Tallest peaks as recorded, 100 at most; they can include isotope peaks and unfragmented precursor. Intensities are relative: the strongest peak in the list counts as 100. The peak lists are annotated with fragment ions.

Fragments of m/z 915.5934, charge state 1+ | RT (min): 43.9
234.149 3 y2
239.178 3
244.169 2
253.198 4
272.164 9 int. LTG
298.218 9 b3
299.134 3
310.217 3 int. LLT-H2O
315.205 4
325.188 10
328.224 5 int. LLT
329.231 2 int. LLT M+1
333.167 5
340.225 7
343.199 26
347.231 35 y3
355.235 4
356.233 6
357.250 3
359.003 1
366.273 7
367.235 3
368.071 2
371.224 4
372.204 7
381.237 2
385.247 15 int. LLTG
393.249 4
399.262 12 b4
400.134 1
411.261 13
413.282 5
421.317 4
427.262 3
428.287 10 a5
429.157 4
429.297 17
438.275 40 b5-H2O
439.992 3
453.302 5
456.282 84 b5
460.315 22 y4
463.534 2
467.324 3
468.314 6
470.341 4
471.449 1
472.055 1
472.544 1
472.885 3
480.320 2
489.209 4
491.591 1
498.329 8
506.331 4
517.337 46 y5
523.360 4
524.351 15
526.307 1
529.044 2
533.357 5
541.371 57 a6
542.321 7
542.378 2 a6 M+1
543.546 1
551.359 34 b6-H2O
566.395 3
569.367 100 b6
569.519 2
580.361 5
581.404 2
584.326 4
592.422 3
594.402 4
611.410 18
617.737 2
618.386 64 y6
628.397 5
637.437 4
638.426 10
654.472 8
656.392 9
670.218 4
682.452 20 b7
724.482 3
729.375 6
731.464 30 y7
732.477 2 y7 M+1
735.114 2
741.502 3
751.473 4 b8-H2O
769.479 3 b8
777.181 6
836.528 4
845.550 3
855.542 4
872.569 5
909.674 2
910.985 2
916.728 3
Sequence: ALLTGIISK
Confidence in the match: very high
Alternatives: none
Chemical formula: C42H78N10O12
Matched intensity: 62%
Cleavages seen: 7 of 8
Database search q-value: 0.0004
Species: Homo sapiens
Precursor neutral mass: 914.586 Da

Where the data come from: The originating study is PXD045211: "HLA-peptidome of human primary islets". The sample material stems from Homo sapiens. The study asks how interferon-alpha changes the HLA class I peptide repertoire presented by pancreatic beta cells, relevant to type 1 diabetes. This dataset holds the validation arm: HLA-I-bound peptides eluted from untreated primary human islet preparations from two non-diabetic donors, each injected twice. Sample details: material: pancreatic islets; clinical group: non-diabetic donor; treatment: none (untreated); extract: HLA class I-bound peptides (W6/32 immunoprecipitation). Sample preparation did not include digestion with a protease. These spectra were measured on timsTOF SCP.